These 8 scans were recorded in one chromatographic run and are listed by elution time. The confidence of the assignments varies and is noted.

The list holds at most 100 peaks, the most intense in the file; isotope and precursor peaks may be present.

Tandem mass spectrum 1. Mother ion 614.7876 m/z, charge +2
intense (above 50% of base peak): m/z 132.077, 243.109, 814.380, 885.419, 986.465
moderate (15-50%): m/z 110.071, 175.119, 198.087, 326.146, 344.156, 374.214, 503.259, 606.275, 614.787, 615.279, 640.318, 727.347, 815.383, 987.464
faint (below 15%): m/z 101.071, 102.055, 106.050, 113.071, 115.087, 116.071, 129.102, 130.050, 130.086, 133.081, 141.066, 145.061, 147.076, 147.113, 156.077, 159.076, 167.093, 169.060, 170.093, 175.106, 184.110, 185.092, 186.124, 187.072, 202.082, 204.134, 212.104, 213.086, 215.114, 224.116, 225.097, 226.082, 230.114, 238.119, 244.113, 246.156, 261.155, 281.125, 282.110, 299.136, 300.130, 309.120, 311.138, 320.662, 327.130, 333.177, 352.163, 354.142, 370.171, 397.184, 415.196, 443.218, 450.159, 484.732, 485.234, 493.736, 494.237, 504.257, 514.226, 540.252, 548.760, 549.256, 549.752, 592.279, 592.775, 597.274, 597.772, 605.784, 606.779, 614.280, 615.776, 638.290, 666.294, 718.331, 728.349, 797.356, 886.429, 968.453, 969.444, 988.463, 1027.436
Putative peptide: [Carbamidomethyl]-GQTASSHEQAR
Estimated probability: 50%
Not ruled out: none
Annotation: 243.109 b2, 986.465 y9, 814.380 y7, 885.419 y8, 614.787 p^2+, 727.347 y6, 987.464 y9 isotope, 640.318 y5, 110.071 imm H, 503.259 y4, 175.119 y1, 815.383 y7 isotope, 326.146 b3-H2O, 344.156 b3, 606.275 p-NH3^2+, 374.214 y3, 605.784 p-H2O^2+, 886.429 y8 isotope, 549.256 y10-NH3^2+, 397.184 b4-H2O, 493.736 y9^2+, 246.156 y2, 226.082 b2-NH3, 327.130 b3-NH3, 215.114 a2, 101.071 imm Q, 728.349 y6 isotope, 141.066 AS-H2O internal, 494.237 y9^2+ isotope, 606.779 p-NH3^2+ isotope, 549.752 y10-NH3^2+ isotope, 988.463 y9 2nd isotope, 968.453 y9-H2O, 969.444 y9-NH3, 548.760 y10-H2O^2+, 230.114 QT internal, 212.104 QT-H2O internal, 797.356 y7-NH3, 102.055 imm E, 244.113 b2 isotope, 484.732 y9-H2O^2+, 415.196 b4, 320.662 y5^2+, 485.234 y9-H2O^2+ isotope, 159.076 AS internal, 354.142 SHE internal, 225.097 b2-H2O

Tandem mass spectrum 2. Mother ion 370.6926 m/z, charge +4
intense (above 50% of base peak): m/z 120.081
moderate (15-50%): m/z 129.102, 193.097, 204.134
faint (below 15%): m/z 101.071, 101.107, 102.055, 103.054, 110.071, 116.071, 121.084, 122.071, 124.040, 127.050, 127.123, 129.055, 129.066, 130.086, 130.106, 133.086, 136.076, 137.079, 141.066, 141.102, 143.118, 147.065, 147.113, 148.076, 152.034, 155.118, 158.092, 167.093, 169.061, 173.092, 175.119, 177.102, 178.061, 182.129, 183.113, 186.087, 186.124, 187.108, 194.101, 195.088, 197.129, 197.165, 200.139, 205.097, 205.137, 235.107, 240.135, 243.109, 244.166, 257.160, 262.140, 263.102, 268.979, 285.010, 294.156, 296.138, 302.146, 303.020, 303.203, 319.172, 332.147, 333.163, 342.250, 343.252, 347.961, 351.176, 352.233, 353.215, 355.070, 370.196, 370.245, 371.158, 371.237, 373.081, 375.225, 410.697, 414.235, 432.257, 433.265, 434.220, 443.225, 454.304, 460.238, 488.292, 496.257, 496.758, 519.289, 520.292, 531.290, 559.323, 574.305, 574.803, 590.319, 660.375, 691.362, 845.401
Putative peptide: FGQGVHH[Carbamidomethyl]TAGQVGK
Estimated probability: 35%
Not ruled out: FGQGVH[Carbamidomethyl]HTAGQVGK (prob. 35%)
The doubt is over which residue is modified.
Annotation for the leading candidate: 120.081 imm F, 129.102 y1-H2O, 204.134 y2, 147.113 y1, 130.086 y1-NH3, 110.071 imm H, 121.084 imm F isotope, 101.071 imm Q, 303.203 y3, 186.124 y2-H2O, 574.305 y11^2+, 205.097 b2, 177.102 a2, 187.108 y2-NH3, 243.109 GQG internal, 496.257 y9^2+, 574.803 y11^2+ isotope, 414.235 y4-NH3, 101.107 imm K, 660.375 y7, 130.106 y1-H2O isotope, 205.137 y2 isotope, 294.156 GVH internal, 496.758 y9^2+ isotope, 559.323 y6, 410.697 b7^2+

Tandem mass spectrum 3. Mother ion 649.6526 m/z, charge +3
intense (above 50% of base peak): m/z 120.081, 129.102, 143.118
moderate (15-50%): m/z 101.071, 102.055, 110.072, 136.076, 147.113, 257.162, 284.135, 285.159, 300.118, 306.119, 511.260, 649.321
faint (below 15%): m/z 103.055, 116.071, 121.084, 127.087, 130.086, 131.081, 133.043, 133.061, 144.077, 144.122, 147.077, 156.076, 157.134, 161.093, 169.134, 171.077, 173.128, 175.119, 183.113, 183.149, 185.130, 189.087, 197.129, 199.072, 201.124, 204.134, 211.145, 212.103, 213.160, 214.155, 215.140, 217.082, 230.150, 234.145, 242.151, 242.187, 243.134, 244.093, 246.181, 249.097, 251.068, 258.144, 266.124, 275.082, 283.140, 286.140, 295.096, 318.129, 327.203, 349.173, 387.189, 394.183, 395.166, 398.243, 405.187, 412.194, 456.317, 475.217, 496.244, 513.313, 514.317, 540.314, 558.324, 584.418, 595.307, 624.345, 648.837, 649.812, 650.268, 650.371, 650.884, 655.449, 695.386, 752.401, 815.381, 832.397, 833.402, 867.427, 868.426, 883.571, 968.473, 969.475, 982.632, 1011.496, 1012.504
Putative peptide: KTQTVC[Carbamidomethyl]NFTDGALVQHQ
Estimated probability: 99%
Not ruled out: none
Error: +2.2 ppm
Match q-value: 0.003
Annotation: 120.081 imm F, 284.135 y2, 110.072 imm H, 511.260 y4, 101.071 imm Q, 832.397 b7, 395.166 y3-NH3, 624.345 y5, 133.043 imm C(cam), 558.324 b5, 968.473 y9, 752.401 y7, 867.427 y8, 121.084 imm F isotope, 244.093 DGA internal, 147.077 y1, 412.194 y3, 868.426 y8 isotope, 266.124 y2-H2O, 230.150 b2, 394.183 y3-H2O, 833.402 b7 isotope, 969.475 y9 isotope, 540.314 b5-H2O, 242.151 GAL internal, 695.386 y6

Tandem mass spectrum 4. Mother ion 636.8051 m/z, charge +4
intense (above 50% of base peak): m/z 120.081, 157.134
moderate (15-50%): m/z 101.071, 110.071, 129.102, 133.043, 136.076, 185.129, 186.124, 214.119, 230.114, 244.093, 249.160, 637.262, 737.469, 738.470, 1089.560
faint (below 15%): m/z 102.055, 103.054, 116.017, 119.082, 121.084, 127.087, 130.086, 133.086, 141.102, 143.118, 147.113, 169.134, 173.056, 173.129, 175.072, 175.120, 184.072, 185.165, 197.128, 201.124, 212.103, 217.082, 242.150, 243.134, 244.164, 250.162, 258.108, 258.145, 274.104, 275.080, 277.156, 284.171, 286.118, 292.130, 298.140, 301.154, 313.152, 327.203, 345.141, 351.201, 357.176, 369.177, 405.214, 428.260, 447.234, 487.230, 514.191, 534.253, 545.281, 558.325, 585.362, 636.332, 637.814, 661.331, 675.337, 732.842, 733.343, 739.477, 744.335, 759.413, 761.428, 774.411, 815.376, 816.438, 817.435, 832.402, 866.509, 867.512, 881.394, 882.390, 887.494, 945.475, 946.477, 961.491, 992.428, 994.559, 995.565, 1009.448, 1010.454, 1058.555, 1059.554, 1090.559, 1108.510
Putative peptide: KTQTVC[Carbamidomethyl]NFTDGALVQHQEWD[Dehydrated]GK
Estimated probability: 60%
Not ruled out: none
Annotation: 120.081 imm F, 129.102 y1-H2O, 186.124 y2-H2O, 101.071 imm Q, 133.043 imm C(cam), 244.093 DGA internal, 110.071 imm H, 558.325 b5, 121.084 imm F isotope, 147.113 y1, 274.104 TDG internal, 1009.448 y8, 832.402 b7, 301.154 y3, 487.230 y4, 242.150 GAL internal, 130.086 y1-NH3, 881.394 y7, 357.176 DGAL internal, 1108.510 y9, 815.376 b7-NH3, 992.428 y8-NH3, 732.842 y13^2+, 744.335 y6, 675.337 y12^2+, 733.343 y13^2+ isotope, 1010.454 y8 isotope, 345.141 TDGA internal, 102.055 imm E, 882.390 y7 isotope

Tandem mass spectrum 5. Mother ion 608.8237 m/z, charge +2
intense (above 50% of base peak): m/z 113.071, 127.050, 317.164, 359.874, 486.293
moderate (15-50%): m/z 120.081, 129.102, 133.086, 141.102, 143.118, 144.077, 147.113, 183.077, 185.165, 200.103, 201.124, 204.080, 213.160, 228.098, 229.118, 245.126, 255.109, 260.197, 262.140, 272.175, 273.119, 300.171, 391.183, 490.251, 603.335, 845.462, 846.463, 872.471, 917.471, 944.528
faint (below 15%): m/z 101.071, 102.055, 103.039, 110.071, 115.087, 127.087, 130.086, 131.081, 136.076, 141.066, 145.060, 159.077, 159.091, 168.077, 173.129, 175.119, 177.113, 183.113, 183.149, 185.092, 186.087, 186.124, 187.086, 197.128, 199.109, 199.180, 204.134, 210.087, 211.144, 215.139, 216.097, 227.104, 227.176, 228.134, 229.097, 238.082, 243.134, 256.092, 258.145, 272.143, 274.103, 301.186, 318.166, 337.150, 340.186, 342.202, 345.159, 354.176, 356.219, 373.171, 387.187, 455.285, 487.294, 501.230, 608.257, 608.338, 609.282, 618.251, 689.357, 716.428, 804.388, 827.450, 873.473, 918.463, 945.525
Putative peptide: [Carbamidomethyl]-NTVELLVEDK
Estimated probability: 90%
Not ruled out: none
Error: -1.5 ppm
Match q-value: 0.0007
Annotation: 129.102 y1-H2O, 255.109 b2-H2O, 944.528 y8, 273.119 b2, 845.462 y7, 147.113 y1, 262.140 y2, 490.251 y4, 144.077 a1, 603.335 y5, 245.126 a2, 391.183 y3, 846.463 y7 isotope, 373.171 y3-H2O, 130.086 y1-NH3, 945.525 y8 isotope, 354.176 b3-H2O, 455.285 VELL internal, 342.202 VEL internal, 256.092 b2-NH3, 102.055 imm E, 356.219 ELL internal, 827.450 y7-H2O, 501.230 b4

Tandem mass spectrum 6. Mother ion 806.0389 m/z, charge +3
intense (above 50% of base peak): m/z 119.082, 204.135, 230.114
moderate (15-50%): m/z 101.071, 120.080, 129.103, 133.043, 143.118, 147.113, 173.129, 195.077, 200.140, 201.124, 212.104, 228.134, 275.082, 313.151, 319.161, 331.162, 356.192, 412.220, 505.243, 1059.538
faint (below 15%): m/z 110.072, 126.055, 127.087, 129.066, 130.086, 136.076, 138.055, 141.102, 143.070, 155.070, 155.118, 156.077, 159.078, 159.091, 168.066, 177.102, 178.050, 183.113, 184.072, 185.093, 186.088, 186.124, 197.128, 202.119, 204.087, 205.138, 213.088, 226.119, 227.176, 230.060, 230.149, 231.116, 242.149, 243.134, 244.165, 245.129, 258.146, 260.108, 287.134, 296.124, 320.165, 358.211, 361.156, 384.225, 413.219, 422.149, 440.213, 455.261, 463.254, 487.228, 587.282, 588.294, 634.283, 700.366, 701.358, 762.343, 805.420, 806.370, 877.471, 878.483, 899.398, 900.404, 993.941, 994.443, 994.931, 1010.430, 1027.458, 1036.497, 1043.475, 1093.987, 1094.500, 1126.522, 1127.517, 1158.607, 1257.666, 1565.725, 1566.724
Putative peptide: TQTVC[Carbamidomethyl]NFTD[Dehydrated]GALVQHQEWDGK
Estimated probability: 75%
Not ruled out: TQTVC[Carbamidomethyl]NFT[Dehydrated]DGALVQHQEWDGK (prob. 10%)
The doubt is over which residue is modified.
Annotation for the leading candidate: 230.114 b2, 204.135 y2, 313.151 b3-H2O, 129.103 y1-H2O, 200.140 VQ-CO internal, 319.161 y3, 331.162 b3, 120.080 imm F, 228.134 VQ internal, 173.129 TV-CO internal, 147.113 y1, 275.082 C[Carbamidomethyl]N internal, 201.124 TV internal, 133.043 imm C(cam), 412.220 b4-H2O, 101.071 imm Q, 212.104 b2-H2O, 505.243 y4, 899.398 y7, 231.116 b2 isotope, 213.088 b2-NH3, 110.072 imm H, 1027.458 y8, 130.086 y1-NH3, 1126.522 y9, 202.119 a2, 1010.430 y8-NH3, 186.124 y2-H2O, 422.149 C[Carbamidomethyl]NF internal, 900.404 y7 isotope, 994.443 y17^2+ isotope, 205.138 y2 isotope, 1565.725 y14, 183.113 TV-H2O internal, 1566.724 y14 isotope, 1043.475 y18^2+, 1093.987 y19^2+, 129.066 GA internal, 487.228 y4-H2O, 159.091 imm W, 634.283 y5, 361.156 TVC[Carbamidomethyl] internal, 762.343 y6, 242.149 GAL internal, 993.941 y17^2+, 413.219 b4-H2O isotope, 320.165 y3 isotope, 1127.517 y9 isotope, 260.108 VC[Carbamidomethyl] internal

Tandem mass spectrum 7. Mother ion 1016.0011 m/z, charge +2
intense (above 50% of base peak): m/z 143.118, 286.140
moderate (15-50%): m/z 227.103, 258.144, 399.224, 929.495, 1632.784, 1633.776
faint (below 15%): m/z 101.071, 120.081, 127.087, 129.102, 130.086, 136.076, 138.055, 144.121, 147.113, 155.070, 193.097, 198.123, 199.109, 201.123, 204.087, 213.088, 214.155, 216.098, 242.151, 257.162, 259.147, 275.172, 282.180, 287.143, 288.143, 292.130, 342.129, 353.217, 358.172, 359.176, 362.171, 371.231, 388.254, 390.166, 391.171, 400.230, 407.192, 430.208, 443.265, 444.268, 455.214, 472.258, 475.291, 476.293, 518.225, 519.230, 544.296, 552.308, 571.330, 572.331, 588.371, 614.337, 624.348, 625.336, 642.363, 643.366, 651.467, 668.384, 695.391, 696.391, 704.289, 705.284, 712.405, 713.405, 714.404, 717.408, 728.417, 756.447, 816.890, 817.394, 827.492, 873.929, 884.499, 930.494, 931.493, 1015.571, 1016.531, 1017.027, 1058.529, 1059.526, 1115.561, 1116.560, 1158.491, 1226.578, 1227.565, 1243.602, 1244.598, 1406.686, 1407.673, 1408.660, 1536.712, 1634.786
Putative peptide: [Carbamidomethyl]-IDLPEYQGEPDEISIQK
Estimated probability: 70%
Not ruled out: none
Annotation: 286.140 b2, 143.118 a1, 258.144 a2, 399.224 b3, 929.495 y8, 227.103 PE internal, 1632.784 y14, 1633.776 y14 isotope, 1115.561 y10, 287.143 b2 isotope, 390.166 PEY internal, 518.225 PEYQ internal, 475.291 y4, 930.494 y8 isotope, 704.289 PEYQGE internal, 400.230 b3 isotope, 275.172 y2, 199.109 PE-CO internal, 817.394 y14^2+ isotope, 1406.686 y12, 1116.560 y10 isotope, 129.102 y1-H2O, 816.890 y14^2+, 1634.786 y14 2nd isotope, 136.076 imm Y, 1243.602 y11, 144.121 a1 isotope, 130.086 y1-NH3, 257.162 y2-H2O, 342.129 EPD internal, 101.071 imm Q, 455.214 DLPE internal, 147.113 y1, 1058.529 y9, 259.147 a2 isotope, 214.155 IQ-CO internal, 1226.578 y11-NH3, 588.371 y5, 717.408 y6, 391.171 PEY internal isotope, 519.230 PEYQ internal isotope, 1244.598 y11 isotope, 388.254 y3, 371.231 a3, 476.293 y4 isotope, 931.493 y8 2nd isotope, 1059.526 y9 isotope, 242.151 IQ internal, 201.123 IS internal, 213.088 PD internal, 292.130 YQ internal

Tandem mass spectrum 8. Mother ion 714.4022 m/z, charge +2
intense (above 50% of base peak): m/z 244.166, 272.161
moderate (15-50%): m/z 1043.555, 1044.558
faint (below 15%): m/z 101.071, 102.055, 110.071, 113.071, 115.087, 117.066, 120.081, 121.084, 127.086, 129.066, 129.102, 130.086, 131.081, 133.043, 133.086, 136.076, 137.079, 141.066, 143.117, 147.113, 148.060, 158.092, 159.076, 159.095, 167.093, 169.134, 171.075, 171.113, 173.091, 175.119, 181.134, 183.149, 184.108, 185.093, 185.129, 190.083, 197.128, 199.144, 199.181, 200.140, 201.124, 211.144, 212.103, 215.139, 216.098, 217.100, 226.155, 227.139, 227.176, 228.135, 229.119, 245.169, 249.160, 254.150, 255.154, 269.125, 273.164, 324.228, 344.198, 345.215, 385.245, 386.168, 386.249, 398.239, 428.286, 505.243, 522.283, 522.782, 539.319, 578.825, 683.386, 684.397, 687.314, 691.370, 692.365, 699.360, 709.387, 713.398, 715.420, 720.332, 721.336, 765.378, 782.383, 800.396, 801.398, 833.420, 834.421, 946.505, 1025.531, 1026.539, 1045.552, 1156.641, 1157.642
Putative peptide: [Carbamidomethyl]-TIIPLISQC[Carbamidomethyl]TPK
Estimated probability: 65%
Not ruled out: none
Annotation: 244.166 y2, 272.161 b2, 1043.555 y9, 1044.558 y9 isotope, 131.081 a1, 1156.641 y10, 245.169 y2 isotope, 385.245 b3, 211.144 IP internal, 720.332 y6, 273.164 b2 isotope, 183.149 IP-CO internal, 1157.642 y10 isotope, 833.420 y7, 129.102 y1-H2O, 522.283 y9^2+, 324.228 IIP internal, 1045.552 y9 2nd isotope, 226.155 y2-H2O, 505.243 y4, 254.150 b2-H2O, 834.421 y7 isotope, 147.113 y1, 522.782 y9^2+ isotope, 130.086 y1-NH3, 721.336 y6 isotope, 946.505 y8, 216.098 SQ internal, 101.071 imm Q, 199.181 II-CO internal, 227.139 y2-NH3, 578.825 y10^2+, 1026.539 y9-NH3, 386.249 b3 isotope, 159.076 b1, 539.319 PLISQ internal, 201.124 IS internal, 345.215 y3, 227.176 II internal, 133.043 imm C(cam), 255.154 b2-H2O isotope, 217.100 SQ internal isotope

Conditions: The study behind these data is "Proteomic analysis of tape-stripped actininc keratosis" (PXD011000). The sample derives from Homo sapiens. Sample details: material: skin stratum corneum (tape strip); clinical group: actinic keratosis lesion. The proteins were cleaved with trypsin. Setup: Q Exactive, HCD.